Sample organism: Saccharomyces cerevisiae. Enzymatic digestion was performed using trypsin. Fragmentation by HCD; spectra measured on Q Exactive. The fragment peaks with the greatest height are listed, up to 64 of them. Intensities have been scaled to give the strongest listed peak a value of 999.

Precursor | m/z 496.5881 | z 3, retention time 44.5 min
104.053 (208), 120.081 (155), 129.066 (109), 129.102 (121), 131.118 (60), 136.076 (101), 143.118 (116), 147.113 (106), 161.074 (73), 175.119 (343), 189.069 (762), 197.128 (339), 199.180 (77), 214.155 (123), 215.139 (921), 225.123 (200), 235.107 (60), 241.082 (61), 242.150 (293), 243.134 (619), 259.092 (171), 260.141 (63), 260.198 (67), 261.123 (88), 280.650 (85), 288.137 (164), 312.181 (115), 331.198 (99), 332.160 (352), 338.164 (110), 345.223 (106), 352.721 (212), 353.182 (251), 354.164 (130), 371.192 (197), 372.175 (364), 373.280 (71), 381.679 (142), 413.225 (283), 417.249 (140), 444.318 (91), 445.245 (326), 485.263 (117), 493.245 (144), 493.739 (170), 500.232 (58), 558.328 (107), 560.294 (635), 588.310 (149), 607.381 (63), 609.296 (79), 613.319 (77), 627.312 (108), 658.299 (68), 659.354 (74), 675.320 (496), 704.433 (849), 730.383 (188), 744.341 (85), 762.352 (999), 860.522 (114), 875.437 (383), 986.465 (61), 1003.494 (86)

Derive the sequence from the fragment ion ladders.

Precursor m/z 496.5881 at 3+ works out to 1486.742 Da neutral mass.

We read the y series from the C-terminus, starting from water plus a proton (19.018):
y1 175.119: +156.101 = R
y2 312.181: +137.062 = H
y3 413.225: +101.044 = T
y4 560.294: +147.069 = F
y5 675.320: +115.026 = maybe D
y6 762.352: +87.032 = S
y7 875.437: +113.085 = L/I
y8 1003.494: +128.057 = Q
Whole peptide (MH+) minus the last y ion: 484.26 = an unresolved gap

b series, reading in from the N-terminus, initial value a proton (1.007):
b2 243.134: +242.127 = possibly E + L/I, or K + N
b3 372.175: +129.041 = E
b4 485.263: +113.088 = L/I
b5 613.319: +128.056 = Q

These steps get as far as <gap 242.127>ELQLS<gap 115.026>FTHR, leaving the gaps open. I and L are not distinguished.

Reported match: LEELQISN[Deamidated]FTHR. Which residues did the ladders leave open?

242.127 Da is LE, whose residues add up to 242.127.
115.026 Da is N[Deamidated], whose residues add up to 115.027.
Its calculated mass is 1486.742 Da, and the precursor gives 1486.742.

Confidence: 99%
Identified fragments: [(120.08, "immonium F"), (175.12, "y1"), (214.16, "int. LQ-CO"), (215.14, "a2"), (225.12, "b2-H2O"), (241.08, "int. EE-H2O"), (242.15, "int. LQ"), (243.13, "b2"), (259.09, "int. EE"), (280.65, "y4++"), (312.18, "y2"), (338.16, "y5++"), (353.18, "int. ELQ-H2O"), (354.16, "b3-H2O"), (371.19, "int. ELQ"), (372.18, "b3"), (381.68, "y6++"), (413.23, "y3"), (485.26, "b4"), (493.25, "y8-H2O++"), (493.74, "y8-NH3++"), (500.23, "int. EELQ"), (560.29, "y4"), (613.32, "b5"), (658.30, "y5-NH3"), (675.32, "y5"), (744.34, "y6-H2O"), (762.35, "y6"), (875.44, "y7"), (986.47, "y8-NH3"), (1003.49, "y8")]